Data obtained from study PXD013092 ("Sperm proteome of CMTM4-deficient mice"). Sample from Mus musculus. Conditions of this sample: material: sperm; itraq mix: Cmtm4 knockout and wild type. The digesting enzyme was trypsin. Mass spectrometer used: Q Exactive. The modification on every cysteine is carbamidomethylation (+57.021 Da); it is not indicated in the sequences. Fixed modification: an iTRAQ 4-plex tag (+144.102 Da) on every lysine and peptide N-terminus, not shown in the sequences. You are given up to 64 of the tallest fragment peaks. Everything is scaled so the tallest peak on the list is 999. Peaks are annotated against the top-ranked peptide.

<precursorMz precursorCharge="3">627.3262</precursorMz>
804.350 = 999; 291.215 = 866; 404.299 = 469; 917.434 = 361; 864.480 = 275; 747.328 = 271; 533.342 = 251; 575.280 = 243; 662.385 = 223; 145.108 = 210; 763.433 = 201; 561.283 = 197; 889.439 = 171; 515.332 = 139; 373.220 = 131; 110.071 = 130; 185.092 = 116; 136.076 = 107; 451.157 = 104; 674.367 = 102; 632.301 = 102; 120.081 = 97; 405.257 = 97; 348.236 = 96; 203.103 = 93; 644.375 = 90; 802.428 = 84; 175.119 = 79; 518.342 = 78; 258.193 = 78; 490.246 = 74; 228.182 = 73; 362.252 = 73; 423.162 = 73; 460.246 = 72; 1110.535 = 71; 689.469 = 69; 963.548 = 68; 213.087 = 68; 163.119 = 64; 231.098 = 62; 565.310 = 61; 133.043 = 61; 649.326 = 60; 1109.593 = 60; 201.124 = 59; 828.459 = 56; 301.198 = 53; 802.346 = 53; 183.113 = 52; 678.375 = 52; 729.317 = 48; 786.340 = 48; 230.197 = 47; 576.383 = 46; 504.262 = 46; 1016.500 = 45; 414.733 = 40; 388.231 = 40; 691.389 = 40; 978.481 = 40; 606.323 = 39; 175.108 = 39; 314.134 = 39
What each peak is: [(291.215, "y_1"), (404.299, "y_2"), (533.342, "y_3"), (662.385, "y_4"), (763.433, "y_5"), (864.480, "y_6"), (963.548, "y_7"), (258.193, "b_1"), (373.220, "b_2"), (575.280, "b_4"), (632.301, "b_5"), (747.328, "b_6"), (804.350, "b_7"), (917.434, "b_8"), (1016.500, "b_9"), (515.332, "y_3-H2O"), (644.375, "y_4-H2O"), (729.317, "b_6-H2O"), (786.340, "b_7-H2O"), (230.197, "a_1"), (889.439, "a_8"), (175.108, "int. TT-CO"), (183.113, "int. VT-H2O"), (185.092, "int. TT-H2O"), (201.124, "int. VT"), (203.103, "int. TT"), (213.087, "int. TE-H2O"), (231.098, "int. TE"), (145.108, "whole tag")]
What it could be:
#1 IDSDGDGLVTTEELK	firm
Formula: C74[13C]6H134N18[15N]2O31
Calculated mass: 1878.9666 Da
Precursor mass error: -5.2 ppm
Matched intensity: 70%
Bond coverage: 13 of 14
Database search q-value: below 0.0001
Protein: Reticulocalbin-1 (Rcn1, Q05186)
Position in protein: 85-99
Species: Mus musculus
Observed mass: 1878.957 Da
Residues the ladder does not order: S3-D4